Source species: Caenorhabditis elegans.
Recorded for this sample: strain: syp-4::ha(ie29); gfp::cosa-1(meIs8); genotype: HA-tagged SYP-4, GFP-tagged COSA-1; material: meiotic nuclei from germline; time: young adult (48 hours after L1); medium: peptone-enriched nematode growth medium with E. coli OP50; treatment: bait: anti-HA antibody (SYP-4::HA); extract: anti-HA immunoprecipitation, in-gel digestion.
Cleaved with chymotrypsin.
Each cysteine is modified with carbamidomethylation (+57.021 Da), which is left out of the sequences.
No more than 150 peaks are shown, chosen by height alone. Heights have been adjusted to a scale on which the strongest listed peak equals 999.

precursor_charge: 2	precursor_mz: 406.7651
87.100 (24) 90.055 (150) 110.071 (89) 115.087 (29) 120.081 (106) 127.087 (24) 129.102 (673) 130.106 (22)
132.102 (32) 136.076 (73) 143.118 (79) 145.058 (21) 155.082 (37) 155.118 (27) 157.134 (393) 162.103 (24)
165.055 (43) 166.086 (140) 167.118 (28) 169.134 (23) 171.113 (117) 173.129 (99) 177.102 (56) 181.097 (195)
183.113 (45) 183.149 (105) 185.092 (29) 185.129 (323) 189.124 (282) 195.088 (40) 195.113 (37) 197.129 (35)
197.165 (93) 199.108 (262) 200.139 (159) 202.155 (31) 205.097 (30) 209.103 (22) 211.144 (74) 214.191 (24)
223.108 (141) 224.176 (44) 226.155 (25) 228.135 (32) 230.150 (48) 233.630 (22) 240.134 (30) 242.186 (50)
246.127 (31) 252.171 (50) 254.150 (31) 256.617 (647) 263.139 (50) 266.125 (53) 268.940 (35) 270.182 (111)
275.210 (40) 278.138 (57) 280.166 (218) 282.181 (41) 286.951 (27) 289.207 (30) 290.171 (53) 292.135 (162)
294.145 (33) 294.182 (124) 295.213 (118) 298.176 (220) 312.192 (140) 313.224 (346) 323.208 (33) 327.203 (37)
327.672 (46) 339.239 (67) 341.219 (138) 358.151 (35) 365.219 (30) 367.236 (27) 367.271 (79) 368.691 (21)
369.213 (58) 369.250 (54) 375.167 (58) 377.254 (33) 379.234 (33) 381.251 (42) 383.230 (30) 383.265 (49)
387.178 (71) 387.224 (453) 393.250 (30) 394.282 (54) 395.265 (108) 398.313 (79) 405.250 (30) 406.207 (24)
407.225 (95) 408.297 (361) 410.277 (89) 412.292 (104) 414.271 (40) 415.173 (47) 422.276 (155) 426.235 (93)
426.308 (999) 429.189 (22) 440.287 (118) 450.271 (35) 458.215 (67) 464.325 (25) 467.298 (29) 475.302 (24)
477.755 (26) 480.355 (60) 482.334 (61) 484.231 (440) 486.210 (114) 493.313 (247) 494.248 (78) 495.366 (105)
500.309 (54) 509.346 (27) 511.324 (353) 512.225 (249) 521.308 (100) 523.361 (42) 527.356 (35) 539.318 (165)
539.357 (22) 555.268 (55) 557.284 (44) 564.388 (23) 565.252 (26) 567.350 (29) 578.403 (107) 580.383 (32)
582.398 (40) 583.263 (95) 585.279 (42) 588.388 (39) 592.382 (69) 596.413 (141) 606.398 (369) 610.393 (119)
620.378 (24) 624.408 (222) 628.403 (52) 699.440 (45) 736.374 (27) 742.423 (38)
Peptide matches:
#1 LAKLPTVA: very strong
Modified residues: none
Chemical formula: C38H69N9O10
Calculated monoisotopic mass: 811.5167 Da
Error: -1.3 ppm
Backbone bonds with an ion: 7 of 7
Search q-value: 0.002
From protein: Probable citrate synthase, mitochondrial (cts-1, P34575)
Protein's organism: Caenorhabditis elegans
Termini: one end was not made by the enzyme
Fragment annotation: y1 (90.055); y2 (189.124); y3 (290.171); y4 (387.224); y5 (500.309); y6 (628.403); y7 (699.440); b2 (185.129); b3 (313.224); b4 (426.308); b5 (523.361); b6 (624.408); y2-H2O (171.113); y4-H2O (369.213); y6-H2O (610.393); y7-H2O++ (341.219); b2-H2O (167.118); b3-H2O (295.213); b6-H2O (606.398); a2 (157.134); a4 (398.313); a5 (495.366); a6 (596.413); int(PTV-H2O) (280.166); int(LPT-H2O) (294.182); int(PTV) (298.176); int(LPT) (312.192); int(KLP) (339.239); int(AKLP) (410.277); int(KLPT) (440.287)